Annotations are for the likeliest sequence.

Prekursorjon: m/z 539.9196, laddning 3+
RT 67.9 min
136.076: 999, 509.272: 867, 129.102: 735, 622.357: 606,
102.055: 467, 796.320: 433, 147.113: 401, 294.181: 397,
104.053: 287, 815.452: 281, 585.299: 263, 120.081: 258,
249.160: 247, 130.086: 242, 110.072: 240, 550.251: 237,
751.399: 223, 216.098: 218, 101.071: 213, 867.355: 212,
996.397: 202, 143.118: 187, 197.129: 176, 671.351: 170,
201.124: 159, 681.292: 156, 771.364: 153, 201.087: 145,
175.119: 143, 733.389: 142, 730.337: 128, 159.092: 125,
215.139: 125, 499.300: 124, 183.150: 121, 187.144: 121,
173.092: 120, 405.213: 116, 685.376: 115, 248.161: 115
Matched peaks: {"147.11": "y(1) +K", "294.18": "y(2) +F", "509.27": "y(4) +SQ", "622.36": "y(5) +I", "751.40": "y(6) +E", "550.25": "b(4)", "681.29": "b(5) +M", "796.32": "b(6) +N(+0.98)", "867.36": "b(7) +A", "996.40": "b(8) +E", "129.10": "y(1)-H2O", "130.09": "y(1)-NH3", "405.21": "y(3)-NH3", "733.39": "y(6)-H2O", "173.09": "int AE-CO", "201.09": "int AE", "201.12": "int IS", "216.10": "int SQ", "101.07": "Q immonium", "102.06": "E immonium", "104.05": "M immonium", "120.08": "F immonium", "136.08": "Y immonium"}
Peptide: KYEEMN(+0.98)AEISQFK
ID confidence: confident, 99%
Runners-up: none
Chemical formula: C71H108N16O25S; Calculated mass: 1616.7392 Da; Precursor error: -1.4 ppm; Share of listed intensity explained: 73%; Cleavages seen: 8 of 12; Organism: Homo sapiens; Residues the ladder does not order: K1-E4, S10-Q11

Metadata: The material is from Homo sapiens. The digest was prepared with trypsin. The method of fragmentation was HCD.